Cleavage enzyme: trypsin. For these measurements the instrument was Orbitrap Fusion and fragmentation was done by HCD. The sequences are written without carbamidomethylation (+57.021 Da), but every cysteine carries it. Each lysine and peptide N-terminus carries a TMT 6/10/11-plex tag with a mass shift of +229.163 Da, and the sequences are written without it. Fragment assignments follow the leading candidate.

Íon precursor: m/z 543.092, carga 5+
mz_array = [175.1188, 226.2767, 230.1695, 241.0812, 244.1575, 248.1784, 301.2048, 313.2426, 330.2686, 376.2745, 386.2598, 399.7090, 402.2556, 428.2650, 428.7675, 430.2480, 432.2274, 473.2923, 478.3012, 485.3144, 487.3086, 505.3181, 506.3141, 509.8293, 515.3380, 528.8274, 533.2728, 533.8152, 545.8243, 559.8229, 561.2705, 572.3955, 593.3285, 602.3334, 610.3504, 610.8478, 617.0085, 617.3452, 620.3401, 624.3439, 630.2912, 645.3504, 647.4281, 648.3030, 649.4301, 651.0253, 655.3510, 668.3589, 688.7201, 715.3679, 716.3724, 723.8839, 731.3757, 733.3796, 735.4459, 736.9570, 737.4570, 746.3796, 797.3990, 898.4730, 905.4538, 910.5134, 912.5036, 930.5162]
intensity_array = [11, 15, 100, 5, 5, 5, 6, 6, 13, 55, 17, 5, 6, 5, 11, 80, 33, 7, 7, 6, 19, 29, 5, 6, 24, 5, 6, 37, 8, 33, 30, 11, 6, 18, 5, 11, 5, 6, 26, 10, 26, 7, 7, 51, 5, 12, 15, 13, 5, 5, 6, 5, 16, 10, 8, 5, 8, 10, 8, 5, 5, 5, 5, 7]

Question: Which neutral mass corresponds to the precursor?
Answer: That works out to 2710.424 Da: (m/z − 1.00728) × 5.

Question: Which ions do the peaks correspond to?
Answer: y1 376.2745, y2 505.3181, y3 620.3401, y6^2 610.8478, y7^2 668.3589, y9^2 797.3990, y10^3 651.0253, y11^3 688.7201, b2 432.2274, b3 561.2705, b4 648.3030, b6^2 559.8229, b7^2 624.3439, b9^2 746.3796, b10^3 617.0085, b11^3 655.3510, y2-H2O 487.3086, y2-H2O^2 244.1575, y3-H2O 602.3334, y4-NH3 731.3757, y8-H2O^2 723.8839, b4-H2O 630.2912, a3 533.2728, internal DK 473.2923, internal DKDQ 716.3724, intact tag 230.1695, b10^3 M+1 617.3452

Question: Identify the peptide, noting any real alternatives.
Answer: SDESIKEEDKDQDEK [high, 99%]

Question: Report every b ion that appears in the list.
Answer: b2, b3, b4, b6, b7, b9, b10 and b11.

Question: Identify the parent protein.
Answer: DNA (cytosine-5)-methyltransferase 1 (DNMT1, P26358), residues 189 to 203.

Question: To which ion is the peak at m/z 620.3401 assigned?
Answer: For m/z 620.3401, the assignment is y3: the last 3 residues (DEK), charge 1+.